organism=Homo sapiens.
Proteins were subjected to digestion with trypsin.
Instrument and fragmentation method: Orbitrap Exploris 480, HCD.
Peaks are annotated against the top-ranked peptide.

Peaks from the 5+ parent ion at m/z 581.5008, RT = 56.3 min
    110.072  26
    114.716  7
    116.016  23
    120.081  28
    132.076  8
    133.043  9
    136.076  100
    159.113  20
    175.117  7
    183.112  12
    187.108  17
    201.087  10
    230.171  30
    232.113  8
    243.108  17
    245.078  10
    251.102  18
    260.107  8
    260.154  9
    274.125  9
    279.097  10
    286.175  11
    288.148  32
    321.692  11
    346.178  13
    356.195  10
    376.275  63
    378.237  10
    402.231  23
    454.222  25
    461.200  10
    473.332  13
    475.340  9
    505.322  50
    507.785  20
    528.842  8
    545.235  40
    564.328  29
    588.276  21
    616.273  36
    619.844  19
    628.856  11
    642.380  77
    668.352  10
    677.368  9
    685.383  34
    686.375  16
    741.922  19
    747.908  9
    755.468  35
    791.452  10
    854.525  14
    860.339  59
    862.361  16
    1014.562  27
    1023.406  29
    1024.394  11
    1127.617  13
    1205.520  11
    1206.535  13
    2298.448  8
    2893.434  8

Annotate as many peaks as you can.
376.275  y1 +K(tmt)
505.322  y2 +E
642.380  y3 +H
321.692  y3++
755.468  y4 +L
378.237  y4++
854.525  y5 +V
1014.562  y6 +C(cam)
507.785  y6++
564.328  y7++ +L
685.383  y9++ +NQ
741.922  y10++ +L
791.452  y11++ +V
288.148  b2 +RM
545.235  b4 +PC(cam)
616.273  b5 +A
860.339  b7 +ED
1023.406  b8 +Y
619.844  y8-NH3++
1205.520  b10-H2O
260.154  a2
588.276  a5
159.113  int(SV-CO)
187.108  int(SV)
201.087  int(AE)
232.113  int(C(cam)V-CO)
243.108  int(NQ)
245.078  int(ED)
251.102  int(DY-CO)
260.107  int(C(cam)V)
274.125  int(LC(cam))
279.097  int(DY)
286.175  int(SVV)
356.195  int(LNQ)
110.072  imm. H
133.043  imm. C(cam)
136.076  imm. Y
230.171  intact tag

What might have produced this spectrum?
RMPC(cam)AEDYLSVVLNQLC(cam)VLHEK(tmt) (99%)

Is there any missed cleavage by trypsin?
missed=1; after R1.

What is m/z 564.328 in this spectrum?
m/z 564.328 is assigned as y7++, that is, the last 7 residues (LCVLHEK), charge 2+.